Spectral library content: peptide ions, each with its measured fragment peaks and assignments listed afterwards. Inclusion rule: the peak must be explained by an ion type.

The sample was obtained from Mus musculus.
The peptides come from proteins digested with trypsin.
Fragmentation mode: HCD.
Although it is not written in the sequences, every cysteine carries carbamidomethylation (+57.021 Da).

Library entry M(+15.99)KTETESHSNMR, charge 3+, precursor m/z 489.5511
175.119 / 28 <y1>, 212.139 / 25 <b2-CH4SO>, 322.650 / 17 <y5²⁺>, 357.162 / 12 <y6-H2O²⁺>, 366.166 / 17 <y6²⁺>,
420.202 / 19 <y3>, 421.684 / 9 <y7-H2O²⁺>, 481.216 / 18 <y8²⁺>, 507.236 / 100 <y4>, 536.727 / 12 <y9-H2O²⁺>,
545.733 / 14 <y9²⁺>, 587.246 / 15 <y10-H2O²⁺>, 596.260 / 25 <y10²⁺>, 644.296 / 43 <y5>, 713.321 / 11 <y6-H2O>,
731.328 / 47 <y6>, 860.374 / 23 <y7>, 961.414 / 29 <y8>, 1090.450 / 14 <y9>
P(correct): 0.99

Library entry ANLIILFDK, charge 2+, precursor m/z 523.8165
129.102 / 12 <y1-H2O>, 169.061 / 23 <b2-NH3>, 186.087 / 100 <b2>, 199.180 / 33 <int(LI-CO)>, 227.175 / 40 <int(LI)>,
262.140 / 31 <y2>, 299.171 / 36 <b3>, 340.261 / 13 <int(LII)>, 409.208 / 68 <y3>, 635.378 / 87 <y5>,
748.456 / 61 <y6>, 861.544 / 35 <y7>
P(correct): 0.99

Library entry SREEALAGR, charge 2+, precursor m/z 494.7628
158.093 / 24 <y1-NH3>, 175.119 / 34 <y1>, 215.113 / 20 <y2-NH3>, 227.114 / 40 <b2-NH3>, 232.141 / 13 <y2>,
244.140 / 11 <b2>, 286.150 / 17 <y3-NH3>, 303.177 / 21 <y3>, 330.132 / 6 <int(EEA)>, 345.190 / 9 <a3>,
356.155 / 12 <b3-NH3>, 373.186 / 8 <b3>, 416.264 / 22 <y4>, 442.737 / 20 <y8-NH3²⁺>, 485.197 / 6 <b4-NH3>,
485.758 / 17 <precursor-H2O²⁺>, 486.255 / 20 <precursor-NH3²⁺>, 487.300 / 55 <y5>, 502.228 / 22 <b4>, 545.269 / 7 <a5>,
556.234 / 8 <b5-NH3>, 573.263 / 32 <b5>, 598.334 / 6 <y6-H2O>, 616.343 / 49 <y6>, 658.353 / 21 <a6>,
686.348 / 42 <b6>, 727.380 / 21 <y7-H2O>, 729.386 / 23 <a7>, 745.385 / 100 <y7>, 757.383 / 45 <b7>,
786.414 / 15 <a8>, 814.412 / 32 <b8>, 884.461 / 6 <y8-NH3>
P(correct): 0.99

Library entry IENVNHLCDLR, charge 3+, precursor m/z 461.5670
158.092 / 4 <y1-NH3>, 175.119 / 14 <y1>, 186.124 / 11 <int(NV-CO)>, 214.118 / 5 <int(NV)>, 215.140 / 18 <a2>,
224.115 / 5 <int(NH-CO)>, 226.082 / 8 <int(EN-H2O)>, 243.134 / 9 <b2>, 244.093 / 9 <int(EN)>, 252.109 / 8 <int(NH)>,
271.177 / 5 <y2-NH3>, 288.203 / 100 <y2>, 357.175 / 3 <b3>, 365.194 / 3 <int(NHL)>, 403.230 / 3 <y3>,
407.206 / 8 <y6²⁺>, 464.225 / 3 <y7²⁺>, 526.211 / 9 <int(HLCD)>, 563.260 / 23 <y4>, 626.299 / 3 <y10-H2O²⁺>,
676.345 / 32 <y5>, 707.351 / 3 <b6>, 813.405 / 24 <y6>, 910.431 / 8 <y7-NH3>, 927.451 / 24 <y7>,
1026.517 / 5 <y8>
P(correct): 0.99